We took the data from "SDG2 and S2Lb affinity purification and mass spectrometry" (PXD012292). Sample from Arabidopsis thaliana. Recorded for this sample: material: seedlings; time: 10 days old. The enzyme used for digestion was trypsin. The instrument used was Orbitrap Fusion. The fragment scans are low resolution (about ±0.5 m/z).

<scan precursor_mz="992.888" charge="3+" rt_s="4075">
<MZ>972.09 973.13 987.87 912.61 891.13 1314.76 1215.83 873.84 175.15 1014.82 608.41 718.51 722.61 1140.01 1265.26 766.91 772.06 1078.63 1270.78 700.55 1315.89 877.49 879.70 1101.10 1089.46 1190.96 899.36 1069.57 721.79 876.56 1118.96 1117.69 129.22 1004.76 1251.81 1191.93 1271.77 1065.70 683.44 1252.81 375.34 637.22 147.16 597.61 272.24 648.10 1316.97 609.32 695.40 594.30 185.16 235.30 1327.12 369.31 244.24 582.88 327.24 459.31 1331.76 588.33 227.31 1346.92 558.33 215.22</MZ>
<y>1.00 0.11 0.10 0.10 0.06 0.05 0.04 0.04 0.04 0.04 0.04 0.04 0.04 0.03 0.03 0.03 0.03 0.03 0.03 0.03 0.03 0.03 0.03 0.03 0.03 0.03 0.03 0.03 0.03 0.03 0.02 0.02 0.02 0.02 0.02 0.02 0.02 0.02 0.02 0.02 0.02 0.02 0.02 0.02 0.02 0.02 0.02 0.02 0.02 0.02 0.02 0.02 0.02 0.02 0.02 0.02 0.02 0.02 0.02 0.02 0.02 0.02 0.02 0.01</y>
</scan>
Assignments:
y1 +R 175.15
y4 +NGL 459.31
y6 +IQ 700.55
y9 +QHL 1078.63
y10 +H 1215.83
y10^2+ 608.41
y11 +V 1314.76
y22^2+ 1190.96
y25^3+ +PTR 912.61
b11 1251.81
b13^2+ +LA 718.51
b8-H2O 876.56
b8-NH3 877.49
b11 M+1 1252.81
y11 M+1 1315.89
Suggested sequence: LEPTRPSIPIM(+15.99)LAVGAVHQHLIQNGLR (confidence 90%)
PTMs: oxidation on M11; Monoisotopic mass: 2975.6491 Da; Matched intensity: 19%; Backbone bonds with an ion: 10 of 26; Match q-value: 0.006